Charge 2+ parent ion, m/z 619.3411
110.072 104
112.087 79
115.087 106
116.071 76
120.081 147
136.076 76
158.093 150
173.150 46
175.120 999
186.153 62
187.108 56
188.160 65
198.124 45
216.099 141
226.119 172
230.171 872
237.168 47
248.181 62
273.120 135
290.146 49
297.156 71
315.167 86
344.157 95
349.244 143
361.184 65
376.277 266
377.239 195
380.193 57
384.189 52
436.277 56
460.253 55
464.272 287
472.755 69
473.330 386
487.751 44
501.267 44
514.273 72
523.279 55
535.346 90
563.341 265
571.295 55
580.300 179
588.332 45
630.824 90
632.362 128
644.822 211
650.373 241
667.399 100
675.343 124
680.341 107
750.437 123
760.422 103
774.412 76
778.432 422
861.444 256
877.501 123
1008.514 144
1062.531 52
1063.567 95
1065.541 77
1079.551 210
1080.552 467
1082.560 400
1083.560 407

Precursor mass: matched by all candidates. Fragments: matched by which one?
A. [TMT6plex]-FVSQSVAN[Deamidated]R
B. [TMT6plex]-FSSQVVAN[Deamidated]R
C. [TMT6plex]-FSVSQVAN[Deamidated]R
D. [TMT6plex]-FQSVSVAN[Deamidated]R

C: [TMT6plex]-FSVSQVAN[Deamidated]R. Matches (b and y ions) = 11 for A, 11 for B, 14 for C and 9 for D.

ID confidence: secure, 99%
Identified fragments: 112.087 = immonium R-NH3, 120.081 = immonium F, 158.093 = y1-NH3, 175.120 = y1, 187.108 = internal SV, 216.099 = internal SQ, 230.171 = cleaved tag, 273.120 = y2-NH3, 290.146 = y2, 297.156 = internal VSQ-H2O, 315.167 = internal VSQ, 344.157 = y3-NH3, 349.244 = a1, 361.184 = y3, 377.239 = b1, 436.277 = a2, 460.253 = y4, 464.272 = b2, 535.346 = a3, 563.341 = b3, 632.362 = b4-H2O, 650.373 = b4, 675.343 = y6, 750.437 = a5, 760.422 = b5-H2O, 774.412 = y7, 778.432 = b5, 861.444 = y8, 877.501 = b6, 1063.567 = b8